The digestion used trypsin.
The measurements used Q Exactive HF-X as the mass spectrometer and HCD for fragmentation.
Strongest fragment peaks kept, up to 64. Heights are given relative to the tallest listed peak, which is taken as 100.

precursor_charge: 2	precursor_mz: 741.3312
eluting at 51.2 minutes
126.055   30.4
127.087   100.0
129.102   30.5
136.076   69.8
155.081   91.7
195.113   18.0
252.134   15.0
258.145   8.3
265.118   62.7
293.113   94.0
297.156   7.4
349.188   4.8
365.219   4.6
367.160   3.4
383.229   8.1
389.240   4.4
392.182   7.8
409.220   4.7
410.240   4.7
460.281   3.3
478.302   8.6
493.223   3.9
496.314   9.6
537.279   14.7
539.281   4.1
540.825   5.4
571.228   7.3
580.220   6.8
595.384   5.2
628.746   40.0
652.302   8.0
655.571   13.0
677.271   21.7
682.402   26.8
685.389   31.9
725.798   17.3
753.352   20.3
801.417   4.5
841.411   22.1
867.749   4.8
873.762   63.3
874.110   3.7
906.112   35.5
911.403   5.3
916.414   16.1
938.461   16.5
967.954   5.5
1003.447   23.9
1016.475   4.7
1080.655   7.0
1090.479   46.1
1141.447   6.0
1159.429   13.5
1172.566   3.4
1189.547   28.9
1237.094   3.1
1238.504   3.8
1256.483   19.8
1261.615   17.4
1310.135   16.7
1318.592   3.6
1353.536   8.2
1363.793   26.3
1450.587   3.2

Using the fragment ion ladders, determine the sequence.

The precursor has m/z 741.3312 and charge 2+, which gives a neutral mass of 1480.648 Da.

In the y series, reading runs from the C-terminus and begins at water plus a proton (19.018):
y? 409.220: +390.202 = a gap that this step does not resolve
y? 537.279: +128.059 = Q
y? 652.302: +115.023 = D
y? 753.352: +101.050 = T
y? 916.414: +163.062 = Y
y? 1003.447: +87.033 = S
y? 1090.479: +87.032 = S
y? 1189.547: +99.068 = V
y? 1318.592: +129.045 = E
Taking the last y ion from MH+ leaves 163.06 = Y

b-ion ladder, read starting at the N-terminus, from a single proton (1.007):
b2 293.113: +292.106 = a mass that would fit E + Y
b3 392.182: +99.069 = V

Putting the steps together: YEVSSYTDQ[390.202]. This is not a full sequence.

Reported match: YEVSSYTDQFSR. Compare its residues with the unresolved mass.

390.202: FSR, 390.202 by calculation
Total: 1480.647 Da calculated, 1480.648 Da from the precursor.

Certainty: high, 99%
Assignments:
136.076	imm Y
265.118	a2
293.113	b2
392.182	b3
409.220	y3
493.223	y8-H2O++
537.279	y4
652.302	y5
753.352	y6
916.414	y7
1003.447	y8
1090.479	y9
1189.547	y10
1318.592	y11